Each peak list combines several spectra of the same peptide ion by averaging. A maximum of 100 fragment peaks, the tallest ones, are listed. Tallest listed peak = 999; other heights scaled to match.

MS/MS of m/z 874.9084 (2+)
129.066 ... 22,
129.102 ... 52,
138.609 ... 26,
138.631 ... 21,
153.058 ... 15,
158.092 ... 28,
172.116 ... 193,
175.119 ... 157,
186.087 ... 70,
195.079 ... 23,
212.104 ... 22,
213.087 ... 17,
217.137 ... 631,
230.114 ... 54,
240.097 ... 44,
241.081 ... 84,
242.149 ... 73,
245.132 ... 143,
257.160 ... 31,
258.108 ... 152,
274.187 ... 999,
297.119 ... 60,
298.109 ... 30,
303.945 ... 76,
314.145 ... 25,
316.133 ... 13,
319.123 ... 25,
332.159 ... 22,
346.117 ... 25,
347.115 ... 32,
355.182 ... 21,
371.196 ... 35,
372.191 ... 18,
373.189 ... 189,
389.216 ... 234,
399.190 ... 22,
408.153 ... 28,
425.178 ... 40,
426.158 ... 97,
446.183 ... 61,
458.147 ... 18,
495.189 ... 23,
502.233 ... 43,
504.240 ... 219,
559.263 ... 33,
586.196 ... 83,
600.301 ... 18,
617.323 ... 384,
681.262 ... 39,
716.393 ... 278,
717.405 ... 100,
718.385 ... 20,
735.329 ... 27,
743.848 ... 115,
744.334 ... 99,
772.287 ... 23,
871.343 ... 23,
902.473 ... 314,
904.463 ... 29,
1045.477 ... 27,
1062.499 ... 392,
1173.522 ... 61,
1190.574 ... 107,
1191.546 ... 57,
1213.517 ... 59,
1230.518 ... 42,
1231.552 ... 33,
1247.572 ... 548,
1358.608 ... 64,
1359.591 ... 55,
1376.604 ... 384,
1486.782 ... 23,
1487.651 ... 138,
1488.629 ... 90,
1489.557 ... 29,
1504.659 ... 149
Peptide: MIQEGQC[Carbamidomethyl]WVIDDVR (high)
Mods: carbamidomethylation on C7
Calculated monoisotopic mass: 1747.8022 Da
Matched intensity: 79%
Backbone bonds with an ion: 12 of 13
Marked peaks: 158.092 [y1-17], 175.119 [y1], 186.087 [internal GQ], 217.137 [a2], 230.114 [internal QE-28], 240.097 [internal QE-18], 242.149 [internal IQ], 245.132 [b2], 257.160 [y2-17], 258.108 [internal QE], 274.187 [y2], 319.123 [internal C[Carbamidomethyl]W-28], 346.117 [internal GQC[Carbamidomethyl]], 347.115 [internal C[Carbamidomethyl]W], 355.182 [b3-18], 371.196 [internal IQE], 372.191 [y3-17], 373.189 [b3], 389.216 [y3], 446.183 [internal C[Carbamidomethyl]WV], 502.233 [b4], 504.240 [y4], 559.263 [b5], 600.301 [y5-17], 617.323 [y5], 716.393 [y6], 717.405 [y6 13C], 743.848 [y12-18^2], 744.334 [y12-17^2], 902.473 [y7], 1045.477 [y8-17], 1062.499 [y8], 1173.522 [y9-17], 1190.574 [y9], 1247.572 [y10], 1358.608 [y11-18], 1359.591 [y11-17], 1376.604 [y11], 1487.651 [y12-17]

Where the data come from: Material from Escherichia coli was analysed. Fragmentation: HCD.